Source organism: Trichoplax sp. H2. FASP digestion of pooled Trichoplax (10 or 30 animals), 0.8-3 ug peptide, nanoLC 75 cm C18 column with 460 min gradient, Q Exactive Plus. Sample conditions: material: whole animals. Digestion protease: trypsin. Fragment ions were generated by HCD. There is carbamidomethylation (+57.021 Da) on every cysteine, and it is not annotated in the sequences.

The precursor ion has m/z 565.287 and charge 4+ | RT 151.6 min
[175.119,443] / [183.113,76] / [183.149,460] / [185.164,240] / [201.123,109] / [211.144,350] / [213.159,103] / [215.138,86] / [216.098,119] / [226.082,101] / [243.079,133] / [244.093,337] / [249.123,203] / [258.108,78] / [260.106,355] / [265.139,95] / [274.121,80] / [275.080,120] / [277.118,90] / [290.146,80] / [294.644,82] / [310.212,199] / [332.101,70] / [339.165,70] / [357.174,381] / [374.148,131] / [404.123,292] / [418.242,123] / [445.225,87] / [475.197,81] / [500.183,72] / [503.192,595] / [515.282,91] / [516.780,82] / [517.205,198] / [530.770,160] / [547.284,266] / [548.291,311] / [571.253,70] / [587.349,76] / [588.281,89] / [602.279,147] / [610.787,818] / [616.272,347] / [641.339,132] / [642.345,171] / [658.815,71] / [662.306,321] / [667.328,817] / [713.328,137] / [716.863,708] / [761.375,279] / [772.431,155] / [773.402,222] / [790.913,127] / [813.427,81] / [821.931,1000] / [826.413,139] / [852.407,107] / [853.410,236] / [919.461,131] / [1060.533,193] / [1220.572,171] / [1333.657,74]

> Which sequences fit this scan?
1. VCNEIPIVLCGNKVDEKDR: near certain

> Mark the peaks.
y1	175.119
internal IP-28	183.149
internal IV-28	185.164
internal IP	211.144
internal IV	213.159
internal NE-28	216.098
internal NE-18	226.082
internal NE	244.093
b2	260.106
y4-18^2	265.139
internal LC	274.121
internal CN	275.080
y2	290.146
internal PIV	310.212
internal CGN	332.101
internal NEI-18	339.165
internal NEI	357.174
b3	374.148
internal CNE	404.123
y3	418.242
y11^3	445.225
a4	475.197
b4	503.192
internal CNEI	517.205
y9^2	530.770
y4	547.284
y14^3	548.291
a5	588.281
y10-17^2	602.279
y10^2	610.787
b5	616.272
y11-17^2	658.815
y5	662.306
y11^2	667.328
b6	713.328
y12^2	716.863
y6	761.375
y13^2	773.402
y14-17^2	813.427
y14^2	821.931
b7	826.413
y9	1060.533
y10	1220.572
y11	1333.657

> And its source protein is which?
GTP-binding nuclear protein (TRIADDRAFT_50649, B3S4L7, Trichoplax adhaerens), residues 115 to 133 (shared; other genes: 1).

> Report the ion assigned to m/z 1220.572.
The peak at m/z 1220.572 is assigned to y10, which represents the last 10 residues (CGNKVDEKDR), charge 1+.

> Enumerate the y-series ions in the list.
y1, y2, y3, y4, y5, y6, y9, y10, y11, y12, y13 and y14.

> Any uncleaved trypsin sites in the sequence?
2 missed, following K13 and K17.